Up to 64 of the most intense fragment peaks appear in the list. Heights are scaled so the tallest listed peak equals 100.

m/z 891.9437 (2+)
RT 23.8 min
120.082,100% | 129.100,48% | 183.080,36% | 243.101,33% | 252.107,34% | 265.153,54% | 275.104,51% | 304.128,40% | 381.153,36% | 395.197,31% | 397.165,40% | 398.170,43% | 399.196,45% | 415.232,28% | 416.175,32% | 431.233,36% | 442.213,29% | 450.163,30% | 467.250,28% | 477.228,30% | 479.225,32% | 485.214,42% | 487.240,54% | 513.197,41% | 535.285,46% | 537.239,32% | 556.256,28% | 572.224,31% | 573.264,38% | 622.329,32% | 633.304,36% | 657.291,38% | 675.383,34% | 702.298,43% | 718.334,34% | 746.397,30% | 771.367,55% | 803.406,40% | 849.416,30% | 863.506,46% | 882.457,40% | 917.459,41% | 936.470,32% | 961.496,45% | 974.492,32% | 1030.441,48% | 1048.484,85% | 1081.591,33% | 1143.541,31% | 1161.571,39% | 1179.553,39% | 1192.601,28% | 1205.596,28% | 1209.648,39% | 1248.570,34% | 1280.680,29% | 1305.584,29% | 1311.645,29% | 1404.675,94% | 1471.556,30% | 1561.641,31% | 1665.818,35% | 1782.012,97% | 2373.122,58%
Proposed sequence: AQSESAQSKMLSGVGGFV (prob. 0.99)
Formula: C75H123N21O27S
Matched intensity: 35%
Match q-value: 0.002
Source protein: HLA class II histocompatibility antigen, DR beta 5 chain (HLA-DRB5, Q30154)
Protein's organism: Homo sapiens
Identified fragments:
- Imm-F, 120.082
- b2-NH3, 183.080
- y2, 265.153
- b4-H2O, 398.170
- internal AQSK, 415.232
- b4, 416.175
- y6, 535.285
- y7, 622.329
- b7, 702.298
- b9, 917.459
- b10, 1048.484
- y11, 1081.591
- b11-H2O, 1143.541
- b11, 1161.571
- y12-NH3, 1192.601
- y12, 1209.648
- b12, 1248.570
- y13, 1280.680
- b14, 1404.675
- b17, 1665.818

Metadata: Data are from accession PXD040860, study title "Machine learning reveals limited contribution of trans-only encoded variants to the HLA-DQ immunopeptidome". The material is from Homo sapiens. Recorded for this sample: run type: fraction series; strain: IHW09013; material: HLA-homozygous B lymphoblastoid cells; medium: RPMI with 15% fetal bovine serum and sodium pyruvate; extract: HLA-DQ-bound peptides (SPVL3 antibody affinity eluate); fraction: RP-HPLC fraction 23. The spectra come from peptides that were not subjected to protease digestion. Tandem mass spectra were obtained on TripleTOF 5600.